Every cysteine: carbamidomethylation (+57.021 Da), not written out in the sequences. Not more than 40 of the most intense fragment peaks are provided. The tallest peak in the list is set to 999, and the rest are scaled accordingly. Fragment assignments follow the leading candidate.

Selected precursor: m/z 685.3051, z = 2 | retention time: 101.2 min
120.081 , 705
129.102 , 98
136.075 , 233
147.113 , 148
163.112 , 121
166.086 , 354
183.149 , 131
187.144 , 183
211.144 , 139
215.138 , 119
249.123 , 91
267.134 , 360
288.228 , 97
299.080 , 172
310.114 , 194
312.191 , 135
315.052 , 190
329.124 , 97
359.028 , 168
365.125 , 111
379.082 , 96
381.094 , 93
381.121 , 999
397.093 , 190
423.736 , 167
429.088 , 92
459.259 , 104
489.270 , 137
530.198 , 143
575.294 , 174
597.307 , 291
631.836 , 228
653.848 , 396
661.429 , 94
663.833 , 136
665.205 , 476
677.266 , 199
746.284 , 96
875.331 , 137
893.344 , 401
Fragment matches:
120.08	Imm-F
136.08	Imm-Y
166.09	y1
249.12	y2-H2O
267.13	y2
310.11	b3
312.19	int(PLT)
459.26	y4-H2O
530.20	b5
677.27	b6
746.28	b7-H2O
875.33	b8-H2O
893.34	b8
Peptide: DGHYGFSEPLTF (prob. 0.99)
Molecular formula: C64H84N14O20 | Theoretical neutral mass: 1368.5986 Da | Error: -2.2 ppm | Explained intensity: 37% | From protein: Phosphatidylinositol 3-kinase regulatory subunit beta (PIK3R2, O00459) | Neutral mass: 1368.596 Da | Termini: one end was not made by the enzyme

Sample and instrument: The analysed material came from Homo sapiens. The sample: strain: hTERT ipn02.3 2lambda Schwann cell line; material: cultured Schwann cells; genotype: NF2 knockout; clone: NF2 knockout clone 3; medium: DMEM with 10% fetal bovine serum; extract: multiplexed kinase inhibitor bead (MIB) enrichment. The digestion used trypsin. Fragmentation: HCD; instrument: Q Exactive HF.